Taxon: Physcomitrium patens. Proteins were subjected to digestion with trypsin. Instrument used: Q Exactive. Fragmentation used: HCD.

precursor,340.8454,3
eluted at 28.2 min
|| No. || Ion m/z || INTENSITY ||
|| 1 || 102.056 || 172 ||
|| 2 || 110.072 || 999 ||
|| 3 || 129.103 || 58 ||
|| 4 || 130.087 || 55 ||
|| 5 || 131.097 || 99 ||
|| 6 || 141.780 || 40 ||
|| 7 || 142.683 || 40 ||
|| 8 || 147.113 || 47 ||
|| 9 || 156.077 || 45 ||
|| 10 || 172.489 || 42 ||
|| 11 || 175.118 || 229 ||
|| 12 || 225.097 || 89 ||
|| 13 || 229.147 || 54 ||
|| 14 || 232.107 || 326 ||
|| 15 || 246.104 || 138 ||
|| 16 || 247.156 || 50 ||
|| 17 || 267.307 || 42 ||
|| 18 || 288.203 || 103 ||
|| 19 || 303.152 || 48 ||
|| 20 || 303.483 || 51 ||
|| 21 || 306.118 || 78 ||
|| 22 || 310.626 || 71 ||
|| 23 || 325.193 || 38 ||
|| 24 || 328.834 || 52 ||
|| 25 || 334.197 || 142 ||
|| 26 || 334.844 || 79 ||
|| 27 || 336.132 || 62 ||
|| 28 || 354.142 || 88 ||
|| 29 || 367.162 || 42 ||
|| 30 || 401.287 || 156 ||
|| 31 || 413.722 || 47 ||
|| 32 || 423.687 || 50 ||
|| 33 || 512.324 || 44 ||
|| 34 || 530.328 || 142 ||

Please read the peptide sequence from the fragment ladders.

Precursor at m/z 340.8454 and 3+, hence neutral mass 1019.514 Da.

y series, read from the C-terminus, starting from water plus a proton (19.018):
y1 175.118: +156.100 = R
y2 288.203: +113.085 = L/I
y3 401.287: +113.084 = L/I
y4 530.328: +129.041 = E
What is left from the last y ion to MH+: 490.19 = a gap that this step does not resolve

b series, read from the N-terminus, beginning at a proton (1.007):
b2 225.097: +224.090 = a gap (could be H + S, in either order)
b3 354.142: +129.045 = E

b 354.142 plus y 530.328 differs from the neutral mass plus two protons by 137.06 = H

Combined: (224.090 Da)EHELLR. These steps give only the mass of each gap. Each L may be isoleucine.

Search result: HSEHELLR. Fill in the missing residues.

224.090 = HS (calculated 224.091)
Its calculated mass is 1019.515 Da, and the precursor gives 1019.514.

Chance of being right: 99%
Assigned peaks:
- 110.072: Imm-H
- 175.118: y1
- 102.056: Imm-E
- 401.287: y3
- 334.197: y5^2
- 530.328: y4
- 246.104: b4^2
- 288.203: y2
- 225.097: b2
- 354.142: b3
- 334.844: prec-H2O^3
- 310.626: b5^2
- 336.132: b3-H2O
- 512.324: y4-H2O
- 367.162: b6^2
- 325.193: y5-H2O^2